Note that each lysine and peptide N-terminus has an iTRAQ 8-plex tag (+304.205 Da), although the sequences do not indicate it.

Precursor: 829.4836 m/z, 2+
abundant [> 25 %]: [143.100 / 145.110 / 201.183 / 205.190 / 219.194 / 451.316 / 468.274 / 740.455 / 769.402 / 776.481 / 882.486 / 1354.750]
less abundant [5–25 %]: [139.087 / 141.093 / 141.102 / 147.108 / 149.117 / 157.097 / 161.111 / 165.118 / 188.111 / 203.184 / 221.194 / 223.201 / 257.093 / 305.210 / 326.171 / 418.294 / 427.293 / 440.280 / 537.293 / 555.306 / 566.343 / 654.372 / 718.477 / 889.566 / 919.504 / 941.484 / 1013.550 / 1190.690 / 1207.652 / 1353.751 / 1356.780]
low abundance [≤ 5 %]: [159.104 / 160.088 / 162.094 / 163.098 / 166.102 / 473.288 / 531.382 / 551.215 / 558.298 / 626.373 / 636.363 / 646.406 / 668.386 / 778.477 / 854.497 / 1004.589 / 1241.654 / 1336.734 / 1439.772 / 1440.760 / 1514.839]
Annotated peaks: 451.32 (y1 +K); 566.34 (y2 +D); 776.48 (y4 +PL); 889.57 (y5 +I); 1004.59 (y6 +D); 1190.69 (y8 +SV); 468.27 (b1 +Y); 555.31 (b2 +S); 654.37 (b3 +V); 769.40 (b4 +D); 882.49 (b5 +I); 1207.65 (b8 +PLD); 537.29 (b2-H2O); 636.36 (b3-H2O); 440.28 (a1); 626.37 (a3); 326.17 (int DIP); 305.21 (whole tag)
Candidate: YSVDIPLDK (confidence 99%)
Modifications: only the fixed ones
Mass error: -1.3 ppm
Bonds covered: 7 of 8
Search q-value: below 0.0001
Protein match: 60S ribosomal protein L27 (A0A3Q1FGU9)
Protein's organism: Acanthochromis polyacanthus
Measured neutral mass: 1656.953 Da
Stretches of unproven order: P6-L7

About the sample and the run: Source species: Acanthochromis polyacanthus. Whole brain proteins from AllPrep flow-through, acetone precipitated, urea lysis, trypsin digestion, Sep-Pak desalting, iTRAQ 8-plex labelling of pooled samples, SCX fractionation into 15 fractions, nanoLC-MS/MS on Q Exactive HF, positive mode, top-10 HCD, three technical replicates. Sample conditions: material: whole brain; time: juvenile, 5 weeks old; extract: protein, tryptic peptides, SCX fractionated; mixed channels: control and elevated CO2 (short-term, long-term, inter-generational) for sensitive and tolerant parental phenotypes. Proteins were subjected to digestion with trypsin. The instrument was Q Exactive HF.